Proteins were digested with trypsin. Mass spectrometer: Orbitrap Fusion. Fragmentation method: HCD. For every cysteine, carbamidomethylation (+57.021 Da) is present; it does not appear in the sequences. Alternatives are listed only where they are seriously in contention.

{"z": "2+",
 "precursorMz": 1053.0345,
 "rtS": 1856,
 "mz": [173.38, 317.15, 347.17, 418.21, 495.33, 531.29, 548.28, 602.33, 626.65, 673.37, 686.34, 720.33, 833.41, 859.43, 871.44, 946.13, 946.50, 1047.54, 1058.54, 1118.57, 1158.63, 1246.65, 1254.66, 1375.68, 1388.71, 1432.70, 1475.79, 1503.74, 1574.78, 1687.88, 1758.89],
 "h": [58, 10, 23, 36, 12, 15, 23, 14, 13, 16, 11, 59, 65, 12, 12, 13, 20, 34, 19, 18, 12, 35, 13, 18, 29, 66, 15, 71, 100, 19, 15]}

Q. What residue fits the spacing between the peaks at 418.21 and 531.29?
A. The peaks are 113.08 apart, matching leucine or isoleucine (L/I) with residue mass 113.08.

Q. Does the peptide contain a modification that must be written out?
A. No.

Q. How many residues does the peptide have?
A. Residue count: 21.

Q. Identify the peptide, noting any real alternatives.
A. FAQAIAAGEQATIIGDGSQTR
Assignment confidence: 99%

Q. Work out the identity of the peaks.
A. b3 = 347.17, b4 = 418.21, b5 = 531.29, y5 = 548.28, b6 = 602.33, b7 = 673.37, y7 = 720.33, y8 = 833.41, b9 = 859.43, y18-17^2 = 871.44, y9 = 946.50, y10 = 1047.54, b11 = 1058.54, y11 = 1118.57, y12 = 1246.65, b13-18 = 1254.66, y13 = 1375.68, y14 = 1432.70, y15 = 1503.74, y16 = 1574.78, y17 = 1687.88, y18 = 1758.89

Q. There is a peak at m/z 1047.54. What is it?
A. m/z 1047.54 is labelled y10, which refers to the last 10 residues (TIIGDGSQTR), charge 1+.

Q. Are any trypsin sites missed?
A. Count: 0.